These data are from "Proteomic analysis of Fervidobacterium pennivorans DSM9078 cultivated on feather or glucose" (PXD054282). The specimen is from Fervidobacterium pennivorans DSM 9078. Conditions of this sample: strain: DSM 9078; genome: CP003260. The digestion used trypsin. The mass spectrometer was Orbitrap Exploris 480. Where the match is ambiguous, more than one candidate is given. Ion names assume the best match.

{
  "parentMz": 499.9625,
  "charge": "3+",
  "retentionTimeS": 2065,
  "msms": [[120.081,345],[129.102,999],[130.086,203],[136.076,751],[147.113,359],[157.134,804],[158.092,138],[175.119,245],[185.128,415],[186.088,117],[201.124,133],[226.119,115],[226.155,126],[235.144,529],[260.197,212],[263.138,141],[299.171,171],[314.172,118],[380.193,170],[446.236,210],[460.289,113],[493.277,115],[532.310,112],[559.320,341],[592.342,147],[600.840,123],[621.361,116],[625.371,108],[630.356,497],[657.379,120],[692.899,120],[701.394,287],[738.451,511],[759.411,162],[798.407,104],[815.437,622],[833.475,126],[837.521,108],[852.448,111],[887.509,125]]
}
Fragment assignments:
ion	m/z
y1 +R	175.119
y7	759.411
y8 +K	887.509
y11++ +EAI	600.840
y12++ +I	657.379
y13++ +A	692.899
b2 +IA	185.128
y1-NH3	158.092
a2	157.134
int AIE	314.172
Possible sequences:
1. IAIEAIKNGADKVR [probable, 90%]
Calculated mass: 1496.8675 Da | Precursor error: -1.2 ppm | Protein: 4-hydroxy-3-methylbut-2-en-1-yl diphosphate synthase (flavodoxin) (ispG, H9UBC8) | Residues: 90-103 | Precursor neutral mass: 1496.866 Da